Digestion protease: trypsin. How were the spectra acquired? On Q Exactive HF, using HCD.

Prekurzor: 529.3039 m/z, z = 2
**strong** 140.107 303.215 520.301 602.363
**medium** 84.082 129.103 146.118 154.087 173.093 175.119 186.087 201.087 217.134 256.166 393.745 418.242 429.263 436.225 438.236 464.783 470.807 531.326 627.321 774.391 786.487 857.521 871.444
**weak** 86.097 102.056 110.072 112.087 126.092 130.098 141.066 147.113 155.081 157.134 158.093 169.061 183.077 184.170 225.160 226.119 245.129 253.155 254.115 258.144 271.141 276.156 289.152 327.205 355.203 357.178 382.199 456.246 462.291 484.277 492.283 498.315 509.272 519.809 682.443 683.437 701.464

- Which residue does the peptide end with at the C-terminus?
  Arginine (R)

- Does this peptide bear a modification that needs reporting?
  Yes, the peptide is modified: propionylation on K4.

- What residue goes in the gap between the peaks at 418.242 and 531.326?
  The interval measures 113.084 and matches leucine or isoleucine (L/I), residue mass 113.084.

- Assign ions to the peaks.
  175.119	y(1)
303.215	y(2)
418.242	y(3)
531.326	y(4)
602.363	y(5)
786.487	y(6)
393.745	y(6)^2+
857.521	y(7)
429.263	y(7)^2+
464.783	y(8)^2+
201.087	b(2)
456.246	b(4)
158.093	y(1)-NH3
183.077	b(2)-H2O
254.115	b(3)-H2O
438.236	b(4)-H2O
509.272	b(5)-H2O
102.056	a(1)
173.093	a(2)
520.301	prec-H2O^2+
256.166	int. AK(+56.03)
327.205	int. AAK(+56.03)
484.277	int. K(+56.03)ALD
84.082	Imm-K-NH3
86.097	Imm-L/I
112.087	Imm-R-NH3

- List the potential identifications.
  EAAK(+56.03)ALDKR
ID confidence: 90%
Alternative assignments: -

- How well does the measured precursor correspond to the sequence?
  Computed m/z 529.3037, giving +0.5 ppm error.

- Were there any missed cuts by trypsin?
  Yes, 1: after K8.

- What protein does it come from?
  Small ribosomal subunit protein eS12 (RPS12, P25398), residues 37 to 45.

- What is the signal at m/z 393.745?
  The ion y(6)^2+ accounts for m/z 393.745: the last 6 residues (KALDKR), charge 2+.